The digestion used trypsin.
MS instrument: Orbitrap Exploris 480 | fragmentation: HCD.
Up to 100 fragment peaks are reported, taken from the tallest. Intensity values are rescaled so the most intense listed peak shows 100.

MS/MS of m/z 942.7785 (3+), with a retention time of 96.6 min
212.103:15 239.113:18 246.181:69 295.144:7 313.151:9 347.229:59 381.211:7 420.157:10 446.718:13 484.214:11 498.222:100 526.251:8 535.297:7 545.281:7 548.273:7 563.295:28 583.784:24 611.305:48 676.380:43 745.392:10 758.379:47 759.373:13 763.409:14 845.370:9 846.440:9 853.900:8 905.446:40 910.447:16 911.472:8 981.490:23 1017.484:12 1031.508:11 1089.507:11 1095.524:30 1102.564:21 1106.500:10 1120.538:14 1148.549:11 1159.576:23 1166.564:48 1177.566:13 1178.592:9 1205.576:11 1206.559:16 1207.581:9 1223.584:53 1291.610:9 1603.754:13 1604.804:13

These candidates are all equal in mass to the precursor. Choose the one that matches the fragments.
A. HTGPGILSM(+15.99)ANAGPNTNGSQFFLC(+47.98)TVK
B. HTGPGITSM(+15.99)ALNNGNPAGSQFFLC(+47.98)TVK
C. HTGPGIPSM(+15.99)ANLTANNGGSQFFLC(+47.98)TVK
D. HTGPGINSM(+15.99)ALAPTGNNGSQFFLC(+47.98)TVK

HTGPGILSM(+15.99)ANAGPNTNGSQFFLC(+47.98)TVK, listed as A. b and y ions matched: 22 for A, 11 for B, 11 for C and 16 for D.

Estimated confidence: probable
Peak assignments: {"y4": 498.222, "y2": 246.181, "y3": 347.229, "b13": 1223.584, "y5": 611.305, "b12": 1166.564, "y6": 758.379, "b7": 676.380, "y7": 905.446, "b11": 1095.524, "b6": 563.295, "b12^2": 583.784, "b10": 981.490, "b12-64": 1102.564, "b2": 239.113, "b9": 910.447, "b13-17": 1206.559, "int PN": 212.103, "y9": 1120.538, "b8": 763.409, "b9-18^2": 446.718, "y14": 1603.754, "b16-18^2": 759.373, "y10": 1177.566, "b13-18": 1205.576, "int PNTNG": 484.214, "b12-18": 1148.549, "b8-18": 745.392, "int SM(+15.99)AN": 420.157, "int PNT": 313.151, "y11": 1291.610, "b18^2": 853.900, "b6-18": 545.281, "a6": 535.297, "b11^2": 548.273, "int FF": 295.144}